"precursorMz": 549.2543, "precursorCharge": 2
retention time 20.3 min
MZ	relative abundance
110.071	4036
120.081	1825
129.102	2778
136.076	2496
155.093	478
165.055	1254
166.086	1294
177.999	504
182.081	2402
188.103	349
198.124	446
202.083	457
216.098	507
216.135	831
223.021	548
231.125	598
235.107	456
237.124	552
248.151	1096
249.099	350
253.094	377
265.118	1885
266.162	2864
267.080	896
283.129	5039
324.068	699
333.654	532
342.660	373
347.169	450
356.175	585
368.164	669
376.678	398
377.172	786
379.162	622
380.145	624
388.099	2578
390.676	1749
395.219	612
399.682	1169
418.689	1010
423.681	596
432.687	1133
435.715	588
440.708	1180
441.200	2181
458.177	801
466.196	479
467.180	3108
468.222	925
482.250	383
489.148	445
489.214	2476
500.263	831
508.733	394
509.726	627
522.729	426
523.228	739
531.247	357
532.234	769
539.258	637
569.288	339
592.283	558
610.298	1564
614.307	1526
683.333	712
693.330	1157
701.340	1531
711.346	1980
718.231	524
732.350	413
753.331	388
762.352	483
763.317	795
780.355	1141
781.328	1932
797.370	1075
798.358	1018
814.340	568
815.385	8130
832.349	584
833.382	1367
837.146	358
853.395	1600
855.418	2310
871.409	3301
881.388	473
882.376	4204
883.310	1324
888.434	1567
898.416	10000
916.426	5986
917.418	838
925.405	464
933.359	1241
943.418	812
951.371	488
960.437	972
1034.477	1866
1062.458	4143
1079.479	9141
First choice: HKFSNSNTY (very high, 99%)
PTMs: none
Formula: C48H68N14O16
Calculated monoisotopic mass: 1096.4938 Da
Precursor mass error: +0.3 ppm
Bonds covered: 7 of 8
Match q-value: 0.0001
Protein match: Zinc finger protein 253 (ZNF253, O75346)
Location: 154-162
Measured neutral mass: 1096.494 Da
Residues the ladder does not order: F3-S4
Annotation: 182.081 -> y1; 283.129 -> y2; 832.349 -> y7; 960.437 -> y8; 266.162 -> b2; 500.263 -> b4; 614.307 -> b5; 701.340 -> b6; 815.385 -> b7; 916.426 -> b8; 265.118 -> y2-H2O; 379.162 -> y3-H2O; 380.145 -> y3-NH3; 466.196 -> y4-H2O; 467.180 -> y4-NH3; 814.340 -> y7-H2O; 943.418 -> y8-NH3; 248.151 -> b2-H2O; 395.219 -> b3-H2O; 482.250 -> b4-H2O; 683.333 -> b6-H2O; 342.660 -> b6-NH3²⁺; 797.370 -> b7-H2O; 798.358 -> b7-NH3; 399.682 -> b7-NH3²⁺; 898.416 -> b8-H2O; 888.434 -> a8; 188.103 -> NT-CO internal; 202.083 -> SN internal; 216.098 -> NT internal; 235.107 -> FS internal; 110.071 -> imm H; 120.081 -> imm F; 136.076 -> imm Y

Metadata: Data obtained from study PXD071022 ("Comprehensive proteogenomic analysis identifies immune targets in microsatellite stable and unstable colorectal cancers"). Species: Homo sapiens. Sample details: material: primary tumor tissue (colon); clinical group: colorectal adenocarcinoma; extract: HLA class I peptides (W6/32 immunoprecipitation). These peptides were analyzed without prior protease digestion. Mass spectrometer: Orbitrap Ascend.